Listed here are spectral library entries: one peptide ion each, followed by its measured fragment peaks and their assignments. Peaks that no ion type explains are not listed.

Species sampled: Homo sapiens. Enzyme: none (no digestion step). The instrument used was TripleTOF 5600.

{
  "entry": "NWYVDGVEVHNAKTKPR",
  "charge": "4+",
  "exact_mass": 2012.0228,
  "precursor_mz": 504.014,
  "peakList": {"272.173": [2749, "y2+"], "273.138": [10000, "a2+"], "301.128": [3377, "b2+"], "464.193": [2204, "b3+"], "501.314": [3157, "y4+"], "629.403": [2211, "y5+"], "700.446": [4316, "y6+"], "814.491": [4909, "y7+"], "951.543": [8983, "y8+"], "1162.620": [2682, "y10-NH3+"], "1179.659": [8478, "y10+"], "1335.753": [6010, "y12+"], "1549.853": [5302, "y14+"], "1712.907": [7721, "y15+"], "2013.018": [2176, "precursor+"]}
}
Certainty: 99%

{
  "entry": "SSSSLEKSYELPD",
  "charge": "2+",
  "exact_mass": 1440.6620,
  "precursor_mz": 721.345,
  "peakList": {"231.100": [10000, "y2+"], "331.130": [550, "b4-H2O+"], "344.180": [597, "y3+"], "380.143": [776, "internal SYE"], "426.203": [539, "y7++"], "493.231": [561, "internal SYEL"], "547.292": [872, "y9++"], "591.259": [493, "b6+"], "719.360": [500, "b7+"], "806.404": [437, "b8+"], "969.466": [467, "b9+"], "980.459": [515, "y8+"], "1080.482": [694, "b10-H2O+"], "1098.495": [2448, "b10+"], "1193.568": [1421, "b11-H2O+"], "1211.579": [9121, "b11+"], "1441.680": [582, "precursor+"]}
}
Certainty: 99%